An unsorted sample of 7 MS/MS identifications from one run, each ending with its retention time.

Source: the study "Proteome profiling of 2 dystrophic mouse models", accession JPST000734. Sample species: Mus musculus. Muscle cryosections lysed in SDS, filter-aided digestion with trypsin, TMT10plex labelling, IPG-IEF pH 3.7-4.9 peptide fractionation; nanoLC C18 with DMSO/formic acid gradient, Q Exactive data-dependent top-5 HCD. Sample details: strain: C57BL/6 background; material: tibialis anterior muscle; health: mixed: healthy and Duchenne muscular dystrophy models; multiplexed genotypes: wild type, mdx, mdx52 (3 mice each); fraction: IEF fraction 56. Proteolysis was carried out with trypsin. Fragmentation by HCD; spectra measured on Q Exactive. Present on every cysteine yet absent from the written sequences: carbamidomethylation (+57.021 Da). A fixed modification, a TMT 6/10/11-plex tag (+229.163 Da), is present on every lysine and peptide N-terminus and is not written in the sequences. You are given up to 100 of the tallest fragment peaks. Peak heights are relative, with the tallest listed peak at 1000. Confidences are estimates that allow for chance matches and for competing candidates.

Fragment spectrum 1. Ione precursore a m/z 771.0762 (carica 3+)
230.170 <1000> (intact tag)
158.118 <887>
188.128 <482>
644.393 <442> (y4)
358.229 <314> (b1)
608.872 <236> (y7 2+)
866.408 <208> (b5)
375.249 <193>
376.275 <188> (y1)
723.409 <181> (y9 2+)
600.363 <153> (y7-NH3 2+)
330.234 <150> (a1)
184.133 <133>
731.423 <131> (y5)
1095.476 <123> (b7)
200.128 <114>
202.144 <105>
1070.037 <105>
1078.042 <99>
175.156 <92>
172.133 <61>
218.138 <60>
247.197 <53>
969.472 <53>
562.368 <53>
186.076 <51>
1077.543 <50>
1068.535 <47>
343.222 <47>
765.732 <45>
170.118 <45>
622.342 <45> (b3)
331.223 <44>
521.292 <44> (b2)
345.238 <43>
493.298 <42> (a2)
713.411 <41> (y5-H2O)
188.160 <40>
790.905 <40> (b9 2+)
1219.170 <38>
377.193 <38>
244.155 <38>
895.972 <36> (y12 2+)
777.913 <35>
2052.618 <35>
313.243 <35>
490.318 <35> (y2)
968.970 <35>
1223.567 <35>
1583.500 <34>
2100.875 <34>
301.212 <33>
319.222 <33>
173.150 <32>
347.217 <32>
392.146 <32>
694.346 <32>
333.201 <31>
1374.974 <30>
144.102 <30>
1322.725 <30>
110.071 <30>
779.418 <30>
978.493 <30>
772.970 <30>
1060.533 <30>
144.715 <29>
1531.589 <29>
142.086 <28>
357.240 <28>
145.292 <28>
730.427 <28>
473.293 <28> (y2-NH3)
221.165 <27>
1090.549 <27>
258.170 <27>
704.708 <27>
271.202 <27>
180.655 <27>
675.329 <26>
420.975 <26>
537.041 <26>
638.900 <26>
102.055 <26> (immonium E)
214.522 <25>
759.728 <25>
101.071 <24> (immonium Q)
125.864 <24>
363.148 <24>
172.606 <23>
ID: QYTEDNDQKSPGNK
Posterior probability: 99%
Other possibilities: none
Retention time: 21.3 min

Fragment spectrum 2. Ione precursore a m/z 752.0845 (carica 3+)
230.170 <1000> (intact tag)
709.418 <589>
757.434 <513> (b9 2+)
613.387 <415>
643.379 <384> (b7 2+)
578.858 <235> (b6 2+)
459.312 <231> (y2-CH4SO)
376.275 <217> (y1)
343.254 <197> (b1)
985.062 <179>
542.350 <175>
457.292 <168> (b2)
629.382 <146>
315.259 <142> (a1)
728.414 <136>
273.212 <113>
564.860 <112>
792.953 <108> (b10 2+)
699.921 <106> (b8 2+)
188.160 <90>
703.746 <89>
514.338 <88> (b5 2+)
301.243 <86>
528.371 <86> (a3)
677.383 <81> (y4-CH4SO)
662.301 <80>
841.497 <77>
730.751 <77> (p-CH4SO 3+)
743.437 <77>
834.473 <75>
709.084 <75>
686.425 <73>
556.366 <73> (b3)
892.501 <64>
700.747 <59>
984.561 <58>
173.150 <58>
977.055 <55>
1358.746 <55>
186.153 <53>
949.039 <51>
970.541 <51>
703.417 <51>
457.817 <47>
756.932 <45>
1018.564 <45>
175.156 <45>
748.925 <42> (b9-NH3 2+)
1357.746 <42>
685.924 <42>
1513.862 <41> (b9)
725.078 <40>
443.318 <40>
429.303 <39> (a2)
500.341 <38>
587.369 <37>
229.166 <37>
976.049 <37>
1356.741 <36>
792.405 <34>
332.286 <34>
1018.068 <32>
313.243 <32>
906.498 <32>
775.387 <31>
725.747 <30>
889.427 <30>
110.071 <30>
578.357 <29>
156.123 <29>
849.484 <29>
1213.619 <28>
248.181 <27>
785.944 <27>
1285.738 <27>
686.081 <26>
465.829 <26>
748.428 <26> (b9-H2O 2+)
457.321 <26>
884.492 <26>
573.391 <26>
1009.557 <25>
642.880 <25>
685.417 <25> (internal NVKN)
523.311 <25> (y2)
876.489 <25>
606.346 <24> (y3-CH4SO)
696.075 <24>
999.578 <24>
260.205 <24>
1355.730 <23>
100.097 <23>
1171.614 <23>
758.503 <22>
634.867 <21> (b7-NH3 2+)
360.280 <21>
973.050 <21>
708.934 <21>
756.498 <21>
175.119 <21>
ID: LNVKNEELDAM[Oxidation]M[Oxidation]K
Posterior probability: 99%
Other possibilities: none
Retention time: 36.6 min

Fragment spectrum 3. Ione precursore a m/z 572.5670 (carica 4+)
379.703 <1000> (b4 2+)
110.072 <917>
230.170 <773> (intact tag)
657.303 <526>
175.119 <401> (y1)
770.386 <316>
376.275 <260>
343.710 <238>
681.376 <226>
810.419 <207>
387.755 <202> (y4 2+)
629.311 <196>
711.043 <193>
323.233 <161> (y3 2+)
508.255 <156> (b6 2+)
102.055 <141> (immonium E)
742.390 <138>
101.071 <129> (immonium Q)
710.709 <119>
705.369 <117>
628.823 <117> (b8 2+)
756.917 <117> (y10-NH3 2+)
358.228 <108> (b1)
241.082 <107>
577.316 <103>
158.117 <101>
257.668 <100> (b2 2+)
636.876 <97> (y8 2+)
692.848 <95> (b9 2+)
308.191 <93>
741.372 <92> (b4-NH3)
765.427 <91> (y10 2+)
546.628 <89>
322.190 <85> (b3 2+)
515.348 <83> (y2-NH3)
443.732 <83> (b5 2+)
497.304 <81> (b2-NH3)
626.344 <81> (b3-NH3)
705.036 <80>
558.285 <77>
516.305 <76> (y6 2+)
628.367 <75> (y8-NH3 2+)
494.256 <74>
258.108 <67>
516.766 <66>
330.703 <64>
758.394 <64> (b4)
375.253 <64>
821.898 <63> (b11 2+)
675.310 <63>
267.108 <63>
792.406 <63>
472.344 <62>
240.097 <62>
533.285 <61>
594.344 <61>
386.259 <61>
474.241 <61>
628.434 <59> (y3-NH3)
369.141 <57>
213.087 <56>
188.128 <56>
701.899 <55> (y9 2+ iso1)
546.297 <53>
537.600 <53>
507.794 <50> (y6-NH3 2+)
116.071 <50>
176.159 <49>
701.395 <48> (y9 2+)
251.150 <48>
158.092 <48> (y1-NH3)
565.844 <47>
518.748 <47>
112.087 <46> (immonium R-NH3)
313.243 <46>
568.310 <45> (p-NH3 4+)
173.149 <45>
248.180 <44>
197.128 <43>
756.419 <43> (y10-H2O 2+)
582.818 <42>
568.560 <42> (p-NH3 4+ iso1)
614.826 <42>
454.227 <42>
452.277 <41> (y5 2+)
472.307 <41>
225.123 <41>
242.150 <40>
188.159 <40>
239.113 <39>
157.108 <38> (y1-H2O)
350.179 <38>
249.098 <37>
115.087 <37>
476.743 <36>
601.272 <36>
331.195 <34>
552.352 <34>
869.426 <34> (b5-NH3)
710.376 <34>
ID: QREDQEQLQEEIKR
Posterior probability: 99%
Other possibilities: none
Retention time: 26.0 min

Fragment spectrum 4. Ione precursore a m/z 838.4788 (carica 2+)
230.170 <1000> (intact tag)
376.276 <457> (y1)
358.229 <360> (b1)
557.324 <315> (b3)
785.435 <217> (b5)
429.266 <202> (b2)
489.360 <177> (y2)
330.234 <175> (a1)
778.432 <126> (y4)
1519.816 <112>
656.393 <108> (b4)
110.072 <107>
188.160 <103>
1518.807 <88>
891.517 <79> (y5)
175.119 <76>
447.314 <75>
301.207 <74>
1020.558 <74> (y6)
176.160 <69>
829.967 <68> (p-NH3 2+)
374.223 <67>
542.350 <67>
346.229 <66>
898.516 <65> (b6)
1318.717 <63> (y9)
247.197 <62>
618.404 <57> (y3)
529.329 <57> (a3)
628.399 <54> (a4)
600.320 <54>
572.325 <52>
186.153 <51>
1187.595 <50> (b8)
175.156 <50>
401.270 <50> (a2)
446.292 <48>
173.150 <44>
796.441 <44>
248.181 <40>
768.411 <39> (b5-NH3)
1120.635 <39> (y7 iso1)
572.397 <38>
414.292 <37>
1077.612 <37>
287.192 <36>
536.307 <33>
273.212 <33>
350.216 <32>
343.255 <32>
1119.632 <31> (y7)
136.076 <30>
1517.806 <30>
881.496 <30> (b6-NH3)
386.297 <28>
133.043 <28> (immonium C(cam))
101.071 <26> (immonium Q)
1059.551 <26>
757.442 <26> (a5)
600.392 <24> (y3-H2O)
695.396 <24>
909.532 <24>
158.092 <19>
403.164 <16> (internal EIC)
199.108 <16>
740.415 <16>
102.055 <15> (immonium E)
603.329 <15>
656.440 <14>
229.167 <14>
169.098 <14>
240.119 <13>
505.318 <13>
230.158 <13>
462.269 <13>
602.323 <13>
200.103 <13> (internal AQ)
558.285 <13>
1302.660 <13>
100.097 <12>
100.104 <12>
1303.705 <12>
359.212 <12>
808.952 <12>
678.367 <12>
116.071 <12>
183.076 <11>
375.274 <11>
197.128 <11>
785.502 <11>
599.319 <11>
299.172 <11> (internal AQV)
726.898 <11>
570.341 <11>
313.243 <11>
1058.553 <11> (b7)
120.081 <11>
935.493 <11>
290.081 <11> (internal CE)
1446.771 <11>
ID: QAQVEICELK
Posterior probability: 99%
Other possibilities: none
Retention time: 42.2 min

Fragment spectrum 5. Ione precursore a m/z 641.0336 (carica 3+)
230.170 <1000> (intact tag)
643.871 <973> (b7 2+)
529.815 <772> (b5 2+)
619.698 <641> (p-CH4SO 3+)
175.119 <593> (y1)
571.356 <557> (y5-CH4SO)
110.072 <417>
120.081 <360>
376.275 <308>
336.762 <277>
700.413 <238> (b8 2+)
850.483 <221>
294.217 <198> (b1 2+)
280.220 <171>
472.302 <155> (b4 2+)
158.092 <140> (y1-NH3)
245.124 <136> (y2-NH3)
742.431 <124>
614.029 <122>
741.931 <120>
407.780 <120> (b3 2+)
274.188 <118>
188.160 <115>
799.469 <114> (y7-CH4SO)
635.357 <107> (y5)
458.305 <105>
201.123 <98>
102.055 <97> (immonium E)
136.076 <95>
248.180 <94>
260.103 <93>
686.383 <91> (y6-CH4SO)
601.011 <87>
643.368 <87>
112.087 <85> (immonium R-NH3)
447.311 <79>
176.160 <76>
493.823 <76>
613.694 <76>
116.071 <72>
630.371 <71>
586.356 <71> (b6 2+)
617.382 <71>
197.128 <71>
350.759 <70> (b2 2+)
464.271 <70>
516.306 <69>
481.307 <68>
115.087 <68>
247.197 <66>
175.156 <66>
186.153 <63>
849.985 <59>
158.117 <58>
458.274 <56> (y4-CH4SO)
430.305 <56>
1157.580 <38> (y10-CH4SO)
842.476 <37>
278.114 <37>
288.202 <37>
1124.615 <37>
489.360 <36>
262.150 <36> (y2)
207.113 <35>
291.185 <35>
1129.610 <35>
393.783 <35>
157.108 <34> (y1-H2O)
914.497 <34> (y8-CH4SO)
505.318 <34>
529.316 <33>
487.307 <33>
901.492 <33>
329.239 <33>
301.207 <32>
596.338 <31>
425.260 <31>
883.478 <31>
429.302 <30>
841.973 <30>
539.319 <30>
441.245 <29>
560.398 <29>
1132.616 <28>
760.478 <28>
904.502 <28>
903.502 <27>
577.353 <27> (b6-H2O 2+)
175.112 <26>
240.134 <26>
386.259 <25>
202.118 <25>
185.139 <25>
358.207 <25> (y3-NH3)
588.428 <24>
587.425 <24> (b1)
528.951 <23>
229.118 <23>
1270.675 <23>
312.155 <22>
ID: KINEDIDLM[Oxidation]ISR
Posterior probability: 99%
Other possibilities: none
Retention time: 41.7 min

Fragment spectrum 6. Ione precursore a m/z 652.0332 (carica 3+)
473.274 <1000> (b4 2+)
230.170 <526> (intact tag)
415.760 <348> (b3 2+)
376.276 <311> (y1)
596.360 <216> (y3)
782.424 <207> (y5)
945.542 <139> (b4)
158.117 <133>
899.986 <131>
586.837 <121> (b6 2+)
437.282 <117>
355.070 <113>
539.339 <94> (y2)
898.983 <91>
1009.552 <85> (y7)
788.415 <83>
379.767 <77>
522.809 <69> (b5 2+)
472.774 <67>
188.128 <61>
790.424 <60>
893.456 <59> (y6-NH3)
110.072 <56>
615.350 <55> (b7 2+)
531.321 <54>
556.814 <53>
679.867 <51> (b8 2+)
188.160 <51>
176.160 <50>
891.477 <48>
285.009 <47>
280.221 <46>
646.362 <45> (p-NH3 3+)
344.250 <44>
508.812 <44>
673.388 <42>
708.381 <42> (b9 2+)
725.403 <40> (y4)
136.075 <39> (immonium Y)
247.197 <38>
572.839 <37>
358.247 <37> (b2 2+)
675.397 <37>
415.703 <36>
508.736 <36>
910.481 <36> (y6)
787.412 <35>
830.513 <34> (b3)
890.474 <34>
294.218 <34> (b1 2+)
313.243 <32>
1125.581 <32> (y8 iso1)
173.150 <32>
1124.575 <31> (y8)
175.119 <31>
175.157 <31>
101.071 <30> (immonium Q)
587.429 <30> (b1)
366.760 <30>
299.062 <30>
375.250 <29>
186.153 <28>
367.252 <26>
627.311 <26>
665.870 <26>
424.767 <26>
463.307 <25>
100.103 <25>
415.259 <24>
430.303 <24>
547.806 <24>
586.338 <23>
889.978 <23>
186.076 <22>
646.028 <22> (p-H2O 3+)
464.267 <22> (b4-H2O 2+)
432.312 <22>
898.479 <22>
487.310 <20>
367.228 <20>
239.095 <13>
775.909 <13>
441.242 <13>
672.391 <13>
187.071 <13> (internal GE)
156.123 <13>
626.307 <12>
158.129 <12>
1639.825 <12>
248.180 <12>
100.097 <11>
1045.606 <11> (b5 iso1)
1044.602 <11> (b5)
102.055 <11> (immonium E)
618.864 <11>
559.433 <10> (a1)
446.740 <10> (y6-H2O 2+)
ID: KQDDVQGEGYK
Posterior probability: 99%
Other possibilities: none
Retention time: 23.2 min

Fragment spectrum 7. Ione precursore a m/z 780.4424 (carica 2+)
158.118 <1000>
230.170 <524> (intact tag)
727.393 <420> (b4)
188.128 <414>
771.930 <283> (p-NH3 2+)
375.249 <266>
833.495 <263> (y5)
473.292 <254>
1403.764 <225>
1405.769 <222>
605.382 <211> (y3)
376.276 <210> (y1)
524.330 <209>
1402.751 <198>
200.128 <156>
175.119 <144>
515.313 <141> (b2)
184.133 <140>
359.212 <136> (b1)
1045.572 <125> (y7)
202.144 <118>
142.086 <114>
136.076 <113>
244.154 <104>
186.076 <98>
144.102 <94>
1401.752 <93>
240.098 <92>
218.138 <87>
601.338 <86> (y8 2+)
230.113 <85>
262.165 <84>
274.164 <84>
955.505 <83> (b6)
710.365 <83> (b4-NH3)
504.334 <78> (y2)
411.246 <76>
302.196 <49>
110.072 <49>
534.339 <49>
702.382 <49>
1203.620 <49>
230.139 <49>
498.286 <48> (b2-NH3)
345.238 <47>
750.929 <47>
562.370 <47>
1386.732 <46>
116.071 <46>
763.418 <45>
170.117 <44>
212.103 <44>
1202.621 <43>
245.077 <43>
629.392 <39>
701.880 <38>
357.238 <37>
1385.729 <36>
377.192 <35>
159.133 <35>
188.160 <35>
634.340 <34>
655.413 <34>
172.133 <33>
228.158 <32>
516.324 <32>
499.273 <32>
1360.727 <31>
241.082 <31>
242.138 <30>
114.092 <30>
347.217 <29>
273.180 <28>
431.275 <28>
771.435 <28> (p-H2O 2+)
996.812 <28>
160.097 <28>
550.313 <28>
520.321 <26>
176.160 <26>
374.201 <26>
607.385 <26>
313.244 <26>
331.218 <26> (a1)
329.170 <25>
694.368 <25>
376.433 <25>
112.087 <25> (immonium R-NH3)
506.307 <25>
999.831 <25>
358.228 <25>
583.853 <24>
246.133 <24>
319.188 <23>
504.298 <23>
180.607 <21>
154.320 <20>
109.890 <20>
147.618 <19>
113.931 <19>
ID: ERPDVETQK
Posterior probability: 98%
Other possibilities: none
Retention time: 18.5 min